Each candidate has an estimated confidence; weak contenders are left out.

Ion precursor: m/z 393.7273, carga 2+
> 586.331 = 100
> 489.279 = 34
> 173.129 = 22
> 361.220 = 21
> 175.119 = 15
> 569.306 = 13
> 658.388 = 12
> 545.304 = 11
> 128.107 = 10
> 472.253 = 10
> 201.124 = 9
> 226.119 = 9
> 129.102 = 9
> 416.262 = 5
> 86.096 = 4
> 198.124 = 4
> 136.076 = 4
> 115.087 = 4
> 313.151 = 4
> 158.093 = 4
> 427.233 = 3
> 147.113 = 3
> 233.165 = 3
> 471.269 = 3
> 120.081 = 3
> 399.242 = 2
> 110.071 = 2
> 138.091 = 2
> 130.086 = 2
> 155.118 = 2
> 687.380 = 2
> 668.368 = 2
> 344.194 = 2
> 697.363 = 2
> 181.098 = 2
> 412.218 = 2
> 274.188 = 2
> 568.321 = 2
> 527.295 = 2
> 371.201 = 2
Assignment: VTPQSVR
Certainty: secure
Modifications: none
Precursor mass error: +0.6 ppm
Intensity explained: 74%
Cleavages seen: 6 of 6
Annotated peaks:
> 586.331 = 100 [y5]
> 489.279 = 34 [y4]
> 173.129 = 22 [a2]
> 361.220 = 21 [y3]
> 175.119 = 15 [y1]
> 569.306 = 13 [y5-17]
> 658.388 = 12 [none]
> 545.304 = 11 [none]
> 128.107 = 10 [none]
> 472.253 = 10 [y4-17]
> 201.124 = 9 [b2]
> 226.119 = 9 [int PQ]
> 129.102 = 9 [none]
> 416.262 = 5 [none]
> 86.096 = 4 [none]
> 198.124 = 4 [int PQ-28]
> 136.076 = 4 [none]
> 115.087 = 4 [none]
> 313.151 = 4 [int PQS]
> 158.093 = 4 [y1-17]
> 427.233 = 3 [none]
> 147.113 = 3 [none]
> 233.165 = 3 [none]
> 471.269 = 3 [y4-18]
> 120.081 = 3 [none]
> 399.242 = 2 [none]
> 110.071 = 2 [none]
> 138.091 = 2 [none]
> 130.086 = 2 [none]
> 155.118 = 2 [none]
> 687.380 = 2 [y6]
> 668.368 = 2 [none]
> 344.194 = 2 [y6(2+)]
> 697.363 = 2 [none]
> 181.098 = 2 [none]
> 412.218 = 2 [int PQSV]
> 274.188 = 2 [y2]
> 568.321 = 2 [y5-18]
> 527.295 = 2 [none]
> 371.201 = 2 [none]

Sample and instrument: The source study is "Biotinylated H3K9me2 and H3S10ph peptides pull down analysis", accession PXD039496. This one is from Mus musculus. Sample conditions: strain: EGFP-SSC cell line; material: spermatogonial stem cell lysate; treatment: H3S10ph peptide bait; time: 48 h differentiation co-culture; extract: biotin-streptavidin peptide pull-down, on-bead digest. Digested with trypsin. Instrument of acquisition: Orbitrap Fusion Lumos. The software merged each recognised isotope cluster into one peak at charge 1.